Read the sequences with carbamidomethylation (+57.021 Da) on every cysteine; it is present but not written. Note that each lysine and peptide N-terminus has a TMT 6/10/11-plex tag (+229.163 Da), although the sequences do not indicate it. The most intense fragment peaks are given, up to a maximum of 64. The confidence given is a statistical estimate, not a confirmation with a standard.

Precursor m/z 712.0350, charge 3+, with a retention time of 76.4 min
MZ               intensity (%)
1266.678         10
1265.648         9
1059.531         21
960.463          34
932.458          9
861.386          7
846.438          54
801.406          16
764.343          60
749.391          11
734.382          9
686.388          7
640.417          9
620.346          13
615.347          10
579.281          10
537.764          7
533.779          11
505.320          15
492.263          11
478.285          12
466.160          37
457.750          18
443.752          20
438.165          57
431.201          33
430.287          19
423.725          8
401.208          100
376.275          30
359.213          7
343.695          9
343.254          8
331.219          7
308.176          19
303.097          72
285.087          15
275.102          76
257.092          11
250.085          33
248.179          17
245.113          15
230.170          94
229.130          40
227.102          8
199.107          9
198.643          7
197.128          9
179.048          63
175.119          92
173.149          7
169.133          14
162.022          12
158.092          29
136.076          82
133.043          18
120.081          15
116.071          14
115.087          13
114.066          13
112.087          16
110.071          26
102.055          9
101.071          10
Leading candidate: TFHADICTLPEDEK
Confidence: 99%
Molecular formula: C88[13C]8H150N20[15N]2O30S
Monoisotopic mass: 2133.0818 Da
Mass error: +0.6 ppm
Explained intensity: 33%
Source protein: Albumin (ALB, P35747)
Residues: 531-544
Species: Equus caballus
Precursor neutral mass: 2133.083 Da
Termini: one end was not made by the enzyme
Peak assignments:
* 102.06 = immonium E
* 110.07 = immonium H
* 120.08 = immonium F
* 133.04 = immonium C(cam)
* 230.17 = whole tag
* 308.18 = b3++
* 331.22 = b1+
* 343.70 = b4++
* 376.28 = y1+
* 401.21 = b5++
* 423.73 = y5++
* 457.75 = b6++
* 478.29 = b2+
* 505.32 = y2+
* 537.76 = b7++
* 579.28 = b8-H2O++
* 615.35 = b3+
* 620.35 = y3+
* 686.39 = b4+
* 749.39 = y4+
* 801.41 = b5+
* 846.44 = y5+

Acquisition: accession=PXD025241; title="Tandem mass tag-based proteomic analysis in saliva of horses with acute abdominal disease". The biological source of the sample is Equus caballus. The study asks how the salivary proteome of horses changes with acute abdominal disease, to find possible biomarkers. Saliva from diseased horses and healthy horses was labelled with TMT 6-plex and run in multiplexed sets, each containing a pooled internal standard. The sample: material: saliva; mixed conditions: acute abdominal disease and healthy horses with pooled internal standard. Proteins were subjected to digestion with trypsin. The experiment used Q Exactive Plus as its mass spectrometer.